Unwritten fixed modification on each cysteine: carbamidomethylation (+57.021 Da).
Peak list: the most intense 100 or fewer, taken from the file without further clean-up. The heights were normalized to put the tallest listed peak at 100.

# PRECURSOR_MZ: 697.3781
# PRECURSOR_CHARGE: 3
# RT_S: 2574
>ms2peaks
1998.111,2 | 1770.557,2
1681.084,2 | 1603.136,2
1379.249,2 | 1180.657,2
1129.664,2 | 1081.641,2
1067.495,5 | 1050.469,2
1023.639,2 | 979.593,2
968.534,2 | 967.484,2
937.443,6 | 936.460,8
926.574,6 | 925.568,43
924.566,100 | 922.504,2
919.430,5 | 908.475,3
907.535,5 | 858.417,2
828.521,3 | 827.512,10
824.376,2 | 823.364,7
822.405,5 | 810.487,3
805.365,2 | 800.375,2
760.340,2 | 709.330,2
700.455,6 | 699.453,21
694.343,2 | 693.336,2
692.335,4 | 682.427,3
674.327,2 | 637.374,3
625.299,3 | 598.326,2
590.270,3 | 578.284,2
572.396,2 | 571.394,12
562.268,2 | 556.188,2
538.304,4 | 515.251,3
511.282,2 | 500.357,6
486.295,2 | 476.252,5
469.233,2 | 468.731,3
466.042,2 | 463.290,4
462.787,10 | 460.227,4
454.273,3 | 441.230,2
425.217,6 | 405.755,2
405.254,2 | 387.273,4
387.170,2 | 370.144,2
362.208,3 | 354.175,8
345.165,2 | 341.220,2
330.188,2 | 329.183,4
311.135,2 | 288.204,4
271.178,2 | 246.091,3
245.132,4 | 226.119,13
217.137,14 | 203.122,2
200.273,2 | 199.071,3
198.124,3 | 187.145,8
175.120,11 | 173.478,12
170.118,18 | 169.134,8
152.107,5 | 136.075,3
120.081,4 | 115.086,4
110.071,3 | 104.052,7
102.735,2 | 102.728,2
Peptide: IMESFK(+86.04)NMVPQQALVIR
Certainty: high
Formula: C93H156N24O26S2; Explained intensity: 68%; Bonds covered: 12 of 16; Residues whose order the peaks leave open: I1-M2, E3-K6
Peak assignments: y1 +R (175.120), y2 +I (288.204), y3 +V (387.273), y4 +L (500.357), y5 +A (571.394), y6 +Q (699.453), y7 +Q (827.512), y8 +P (924.566), y8++ (462.787), y9 +V (1023.639), b2 +IM (245.132), b6 (822.405), b7 +N (936.460), b7++ (468.731), b8 +M (1067.495), y2-NH3 (271.178), y6-NH3 (682.427), y7-NH3 (810.487), y8-NH3 (907.535), y8-NH3++ (454.273), b5-H2O (590.270), b7-NH3 (919.430), b8-NH3 (1050.469), a2 (217.137), internal PQ-CO (198.124), internal PQ (226.119), internal NM (246.091), internal K(+86.04)N (329.183), internal FK(+86.04) (362.208), internal PQQA (425.217), internal K(+86.04)NM (460.227), internal FK(+86.04)N (476.252), internal PQQAL (538.304), internal ESFK(+86.04) (578.284), internal PQQALV (637.374), M immonium (104.052), F immonium (120.081), internal K(+86.04)N iso1 (330.188), y8++ iso1 (463.290), b7++ iso1 (469.233), y5 iso1 (572.396), y6 iso1 (700.455), y7 iso1 (828.521), y8 iso1 (925.568), y8 iso2 (926.574)

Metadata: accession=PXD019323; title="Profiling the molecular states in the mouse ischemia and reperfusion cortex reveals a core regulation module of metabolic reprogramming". Sample species: Mus musculus. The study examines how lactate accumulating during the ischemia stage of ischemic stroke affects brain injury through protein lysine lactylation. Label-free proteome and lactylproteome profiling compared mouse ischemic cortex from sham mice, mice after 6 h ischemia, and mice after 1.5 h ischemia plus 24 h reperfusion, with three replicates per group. The digesting enzyme was trypsin. Mass spectrometer: Q Exactive Plus. Fragmentation method: HCD.